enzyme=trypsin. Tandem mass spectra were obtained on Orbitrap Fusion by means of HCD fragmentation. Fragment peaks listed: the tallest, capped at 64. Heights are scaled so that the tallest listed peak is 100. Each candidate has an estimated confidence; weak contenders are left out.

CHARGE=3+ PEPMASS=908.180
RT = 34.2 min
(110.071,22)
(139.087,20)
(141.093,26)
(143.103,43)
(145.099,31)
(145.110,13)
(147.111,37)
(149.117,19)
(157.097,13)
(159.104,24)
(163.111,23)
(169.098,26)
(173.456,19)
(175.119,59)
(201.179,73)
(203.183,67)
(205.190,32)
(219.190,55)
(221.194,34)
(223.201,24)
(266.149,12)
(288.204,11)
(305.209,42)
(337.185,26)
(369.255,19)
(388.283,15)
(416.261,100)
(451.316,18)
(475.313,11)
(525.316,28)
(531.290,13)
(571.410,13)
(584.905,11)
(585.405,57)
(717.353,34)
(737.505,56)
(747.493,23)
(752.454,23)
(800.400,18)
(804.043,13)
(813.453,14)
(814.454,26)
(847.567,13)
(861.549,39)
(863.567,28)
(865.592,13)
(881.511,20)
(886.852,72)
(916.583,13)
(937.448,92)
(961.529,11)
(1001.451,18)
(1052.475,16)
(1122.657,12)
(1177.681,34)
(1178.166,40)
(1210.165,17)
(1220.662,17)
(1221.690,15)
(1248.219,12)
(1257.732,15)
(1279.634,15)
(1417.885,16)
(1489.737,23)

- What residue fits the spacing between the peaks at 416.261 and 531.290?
  The gap equals 115.029 and corresponds to aspartate (D), which has a residue mass of 115.027.

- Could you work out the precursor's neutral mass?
  A neutral mass of 2721.518 Da follows from (m/z − 1.00728) × 3.

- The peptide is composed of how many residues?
  The peptide is 15 residues long.

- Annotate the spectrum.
  175.119 = y1, 288.204 = y2, 416.261 = y3, 531.290 = y4, 266.149 = y4²⁺, 717.353 = y6, 1001.451 = y8, 737.505 = b1, 369.255 = b1²⁺, 585.405 = b2²⁺, 747.493 = b5²⁺, 804.043 = b6²⁺, 861.549 = b7²⁺, 937.448 = y8-CH4SO, 1052.475 = y9-CH4SO, 1489.737 = y13-CH4SO, 886.852 = precursor-CH4SO³⁺, 110.071 = imm(H)

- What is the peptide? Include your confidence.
  * [iTRAQ8plex]-K[iTRAQ8plex]K[iTRAQ8plex]PLNIDHM[Oxidation]GEDQLR: 99%

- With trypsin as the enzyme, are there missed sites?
  1 missed, following K1.